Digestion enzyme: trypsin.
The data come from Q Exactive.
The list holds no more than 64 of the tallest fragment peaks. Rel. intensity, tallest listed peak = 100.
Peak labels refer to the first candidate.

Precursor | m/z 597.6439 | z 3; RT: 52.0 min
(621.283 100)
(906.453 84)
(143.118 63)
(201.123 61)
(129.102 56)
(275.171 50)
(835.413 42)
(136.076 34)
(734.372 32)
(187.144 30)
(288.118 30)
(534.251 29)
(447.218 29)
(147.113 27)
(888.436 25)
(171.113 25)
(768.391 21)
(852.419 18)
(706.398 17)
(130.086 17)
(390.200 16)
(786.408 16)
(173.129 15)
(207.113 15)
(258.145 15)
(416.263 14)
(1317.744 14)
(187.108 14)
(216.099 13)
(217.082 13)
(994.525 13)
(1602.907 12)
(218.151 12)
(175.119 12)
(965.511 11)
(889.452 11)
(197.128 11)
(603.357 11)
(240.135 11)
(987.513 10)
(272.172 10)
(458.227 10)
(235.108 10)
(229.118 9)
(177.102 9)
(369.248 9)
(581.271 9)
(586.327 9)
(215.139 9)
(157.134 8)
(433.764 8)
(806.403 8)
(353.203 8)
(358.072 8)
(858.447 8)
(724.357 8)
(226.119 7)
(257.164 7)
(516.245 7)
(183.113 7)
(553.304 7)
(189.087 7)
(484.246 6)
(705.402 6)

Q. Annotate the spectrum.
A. 147.113 -> y1+, 218.151 -> y2+, 275.171 -> y3+, 390.200 -> y4+, 447.218 -> y5+, 534.251 -> y6+, 621.283 -> y7+, 734.372 -> y8+, 835.413 -> y9+, 906.453 -> y10+, 171.113 -> b2+, 258.145 -> b3+, 458.227 -> b5+, 786.408 -> b8+, 129.102 -> y1-H2O+, 130.086 -> y1-NH3+, 201.123 -> y2-NH3+, 516.245 -> y6-H2O+, 888.436 -> y10-H2O+, 987.513 -> y11-H2O+, 240.135 -> b3-H2O+, 553.304 -> b6-H2O+, 768.391 -> b8-H2O+, 143.118 -> a2+, 187.108 -> internal VS, 187.144 -> internal TL-CO, 189.087 -> internal SE-CO, 197.128 -> internal TL-H2O, 215.139 -> internal TL, 216.099 -> internal NT, 217.082 -> internal SE, 288.118 -> internal SEA

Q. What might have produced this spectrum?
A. AVSEALNTVATLSSGN(+0.98)GAK, 0.99

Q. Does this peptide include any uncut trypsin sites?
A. None present.